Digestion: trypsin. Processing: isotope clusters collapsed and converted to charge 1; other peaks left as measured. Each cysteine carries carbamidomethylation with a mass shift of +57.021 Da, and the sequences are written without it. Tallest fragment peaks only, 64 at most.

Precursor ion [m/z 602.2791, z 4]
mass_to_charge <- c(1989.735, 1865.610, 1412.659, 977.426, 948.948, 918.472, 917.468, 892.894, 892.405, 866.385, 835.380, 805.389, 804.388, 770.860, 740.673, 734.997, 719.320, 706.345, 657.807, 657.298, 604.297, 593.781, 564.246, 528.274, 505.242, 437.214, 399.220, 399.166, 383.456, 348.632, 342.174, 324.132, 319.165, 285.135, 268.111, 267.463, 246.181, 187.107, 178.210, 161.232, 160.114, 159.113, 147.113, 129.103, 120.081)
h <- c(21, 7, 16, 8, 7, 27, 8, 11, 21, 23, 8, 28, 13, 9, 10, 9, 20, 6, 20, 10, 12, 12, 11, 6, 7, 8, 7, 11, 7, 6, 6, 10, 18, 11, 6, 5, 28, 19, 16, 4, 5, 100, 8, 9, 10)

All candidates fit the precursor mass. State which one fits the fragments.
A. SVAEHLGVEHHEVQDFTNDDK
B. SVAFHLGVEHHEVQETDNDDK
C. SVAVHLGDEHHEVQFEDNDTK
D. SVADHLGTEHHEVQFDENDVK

Candidate D. For the b and y ions, the match counts are 4 for A, 3 for B, 3 for C and 12 for D.

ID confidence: 0.99
Assigned peaks:
147.113 y_1
246.181 y_2
604.297 y_5
719.320 y_6
866.385 y_7
892.405 y_15^2
948.948 y_16^2
740.673 y_19^3
187.107 b_2
657.298 b_12^2
1412.659 b_13
770.860 b_14^2
129.103 y_1-18
977.426 y_8-17
835.380 b_15-18^2
892.894 b_16-18^2
159.113 a_2
324.132 int ADH
437.214 int ADHL
120.081 F immonium